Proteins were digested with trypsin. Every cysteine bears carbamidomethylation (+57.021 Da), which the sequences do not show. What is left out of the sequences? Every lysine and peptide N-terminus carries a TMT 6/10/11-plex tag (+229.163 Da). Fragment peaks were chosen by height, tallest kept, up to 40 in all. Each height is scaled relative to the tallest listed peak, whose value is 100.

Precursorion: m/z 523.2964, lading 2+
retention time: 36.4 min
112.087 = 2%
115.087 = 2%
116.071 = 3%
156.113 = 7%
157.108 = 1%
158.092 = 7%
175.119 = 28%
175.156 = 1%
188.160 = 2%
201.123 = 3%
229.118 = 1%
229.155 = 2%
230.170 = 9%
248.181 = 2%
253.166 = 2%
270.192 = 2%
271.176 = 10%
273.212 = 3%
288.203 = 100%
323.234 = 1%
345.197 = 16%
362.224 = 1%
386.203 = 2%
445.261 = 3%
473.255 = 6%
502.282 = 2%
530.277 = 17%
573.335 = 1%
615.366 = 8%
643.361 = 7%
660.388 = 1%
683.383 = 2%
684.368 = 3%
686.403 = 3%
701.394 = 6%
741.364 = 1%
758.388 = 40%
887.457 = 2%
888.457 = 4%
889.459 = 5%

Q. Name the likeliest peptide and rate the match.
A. DQGIDLR
Confidence: firm, 99%
Also possible: none close

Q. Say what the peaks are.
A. 175.119 [y1 +R] | 288.203 [y2 +L] | 573.335 [y5 +GID] | 701.394 [y6 +Q] | 345.197 [b1 +D] | 473.255 [b2 +Q] | 530.277 [b3 +G] | 643.361 [b4 +I] | 758.388 [b5 +D] | 157.108 [y1-H2O] | 158.092 [y1-NH3] | 270.192 [y2-H2O] | 271.176 [y2-NH3] | 386.203 [y3-NH3] | 683.383 [y6-H2O] | 684.368 [y6-NH3] | 741.364 [b5-NH3] | 445.261 [a2] | 502.282 [a3] | 615.366 [a4] | 201.123 [ID-CO internal] | 229.118 [ID internal] | 112.087 [R-NH3 immonium] | 230.170 [cleaved tag]

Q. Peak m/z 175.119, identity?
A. mz=175.119; ion=y1; description=the last residue (R), charge 1+

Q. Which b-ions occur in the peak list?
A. b1, b2, b3, b4 and b5.